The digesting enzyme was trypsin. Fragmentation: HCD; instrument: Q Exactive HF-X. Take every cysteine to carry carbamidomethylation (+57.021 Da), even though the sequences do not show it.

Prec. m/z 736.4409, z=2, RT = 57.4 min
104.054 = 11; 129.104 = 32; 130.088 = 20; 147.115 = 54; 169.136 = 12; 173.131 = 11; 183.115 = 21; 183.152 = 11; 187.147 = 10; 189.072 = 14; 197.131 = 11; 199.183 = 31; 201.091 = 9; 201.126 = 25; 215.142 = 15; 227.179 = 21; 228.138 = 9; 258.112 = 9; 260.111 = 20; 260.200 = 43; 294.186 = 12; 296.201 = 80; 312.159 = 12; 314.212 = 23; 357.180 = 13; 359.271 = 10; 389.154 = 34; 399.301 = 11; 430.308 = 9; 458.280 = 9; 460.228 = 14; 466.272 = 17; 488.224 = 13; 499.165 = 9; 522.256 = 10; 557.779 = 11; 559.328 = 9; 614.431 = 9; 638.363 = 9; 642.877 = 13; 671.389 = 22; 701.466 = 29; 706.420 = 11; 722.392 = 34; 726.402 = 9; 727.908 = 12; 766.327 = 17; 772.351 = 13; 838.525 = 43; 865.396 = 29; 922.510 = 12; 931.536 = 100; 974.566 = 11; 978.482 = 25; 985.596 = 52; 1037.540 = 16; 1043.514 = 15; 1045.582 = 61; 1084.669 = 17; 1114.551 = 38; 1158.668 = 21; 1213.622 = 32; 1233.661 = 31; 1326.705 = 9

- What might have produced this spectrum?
  1. VTLINPQGELLFK 0.99

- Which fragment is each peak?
  129.104 = y(1)-H2O, 130.088 = y(1)-NH3, 147.115 = y(1), 173.131 = a(2), 183.115 = b(2)-H2O, 201.126 = b(2), 294.186 = y(2), 296.201 = b(3)-H2O, 314.212 = b(3), 466.272 = y(8)++, 638.363 = int(PQGELL), 706.420 = y(6), 931.536 = y(8), 1045.582 = y(9), 1158.668 = y(10)
Likely interfering peptide: MGAEVFHSLAAVLK [z=2] - 189.072 = b(2), 260.111 = b(3), 260.200 = y(2), 359.271 = y(3), 389.154 = b(4), 430.308 = y(4), 488.224 = b(5), 614.431 = y(6), 701.466 = y(7), 772.351 = b(7), 838.525 = y(8), 985.596 = y(9), 1043.514 = b(10), 1084.669 = y(10), 1114.551 = b(11), 1213.622 = b(12), 1326.705 = b(13)